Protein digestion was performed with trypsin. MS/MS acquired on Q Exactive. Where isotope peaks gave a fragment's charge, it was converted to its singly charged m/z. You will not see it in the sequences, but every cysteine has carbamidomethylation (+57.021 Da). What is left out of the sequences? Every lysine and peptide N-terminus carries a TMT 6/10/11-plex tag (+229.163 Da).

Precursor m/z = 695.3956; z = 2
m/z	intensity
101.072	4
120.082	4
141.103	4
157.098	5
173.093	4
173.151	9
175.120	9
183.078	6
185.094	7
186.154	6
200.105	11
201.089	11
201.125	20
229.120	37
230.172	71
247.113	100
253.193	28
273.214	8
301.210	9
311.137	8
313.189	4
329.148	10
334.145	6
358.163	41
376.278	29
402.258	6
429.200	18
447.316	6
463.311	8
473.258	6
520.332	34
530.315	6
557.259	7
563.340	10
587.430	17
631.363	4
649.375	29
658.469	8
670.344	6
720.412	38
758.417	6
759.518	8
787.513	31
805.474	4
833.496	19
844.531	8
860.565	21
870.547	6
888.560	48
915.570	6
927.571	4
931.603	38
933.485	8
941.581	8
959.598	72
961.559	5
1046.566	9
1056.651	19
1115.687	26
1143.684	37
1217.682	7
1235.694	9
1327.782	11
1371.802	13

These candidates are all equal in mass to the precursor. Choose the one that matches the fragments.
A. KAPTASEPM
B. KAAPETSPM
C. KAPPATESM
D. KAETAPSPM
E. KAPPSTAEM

KAETAPSPM, choice D.

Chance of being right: 99%
Matched peaks: 230.172 tag ion | 247.113 y2 | 334.145 y3 | 563.340 b7-H2O++ | 587.430 b1 | 658.469 b2 | 759.518 a3 | 787.513 b3 | 860.565 a4 | 870.547 b4-H2O | 888.560 b4 | 931.603 a5 | 941.581 b5-H2O | 959.598 b5 | 1056.651 b6 | 1115.687 a7 | 1143.684 b7